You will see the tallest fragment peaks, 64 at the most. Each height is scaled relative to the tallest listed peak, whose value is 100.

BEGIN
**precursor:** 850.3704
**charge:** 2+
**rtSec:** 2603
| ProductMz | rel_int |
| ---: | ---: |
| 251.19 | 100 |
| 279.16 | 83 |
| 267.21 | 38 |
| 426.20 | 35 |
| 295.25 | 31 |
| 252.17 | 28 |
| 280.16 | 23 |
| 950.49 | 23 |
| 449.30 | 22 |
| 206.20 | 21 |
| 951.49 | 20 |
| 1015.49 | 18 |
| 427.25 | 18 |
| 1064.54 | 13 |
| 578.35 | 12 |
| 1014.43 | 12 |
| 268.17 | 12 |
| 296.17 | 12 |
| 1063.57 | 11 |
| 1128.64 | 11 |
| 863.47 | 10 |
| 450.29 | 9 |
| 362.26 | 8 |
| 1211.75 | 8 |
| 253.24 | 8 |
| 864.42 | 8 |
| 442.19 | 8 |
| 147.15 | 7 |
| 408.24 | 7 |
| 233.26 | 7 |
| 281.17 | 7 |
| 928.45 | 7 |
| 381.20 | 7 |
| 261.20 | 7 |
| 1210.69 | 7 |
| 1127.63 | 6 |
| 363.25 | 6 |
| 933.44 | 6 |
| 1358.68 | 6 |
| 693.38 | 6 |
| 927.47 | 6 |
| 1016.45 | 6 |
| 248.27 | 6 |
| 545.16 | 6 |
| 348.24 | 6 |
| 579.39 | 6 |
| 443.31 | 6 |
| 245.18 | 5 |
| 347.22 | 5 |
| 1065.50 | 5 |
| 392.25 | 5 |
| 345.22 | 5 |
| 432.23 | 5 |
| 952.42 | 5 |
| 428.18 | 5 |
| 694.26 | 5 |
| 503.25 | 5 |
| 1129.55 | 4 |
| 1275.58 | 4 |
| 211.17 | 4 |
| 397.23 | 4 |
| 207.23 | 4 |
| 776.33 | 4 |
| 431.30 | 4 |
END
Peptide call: MFFFLSSM(ox)DESNTK (near certain)
Chemical formula: C75H110N16O25S2
Calculated mass: 1698.7269 Da
Cleavages seen: 11 of 13
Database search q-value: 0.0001
Source protein: Hexamerin 70c (Hex70c, A0A8U1C2Y4)
Residues: 620-633
Species: Apis mellifera
Identified fragments: y1 = 147.15 | y2 = 248.27 | a2 = 251.19 | b2-H2O = 261.20 | b2 = 279.16 | y3-NH3 = 345.22 | y3 = 362.26 | b3-H2O = 408.24 | b3 = 426.20 | y4-H2O = 431.30 | y4-NH3 = 432.23 | y4 = 449.30 | y4 iso1 = 450.29 | y5 = 578.35 | y5 iso1 = 579.39 | y6 = 693.38 | y8 = 927.47 | y9 = 1014.43 | y10 = 1127.63

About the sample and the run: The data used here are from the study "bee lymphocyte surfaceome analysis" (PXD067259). The material is from Apis mellifera. Recorded for this sample: material: hemocytes; extract: cell-surface tryptic shaving peptides. Protein digestion was performed with trypsin. Setup: Orbitrap Exploris 240, HCD. Low-resolution MS/MS; allow 0.5 m/z on fragment masses.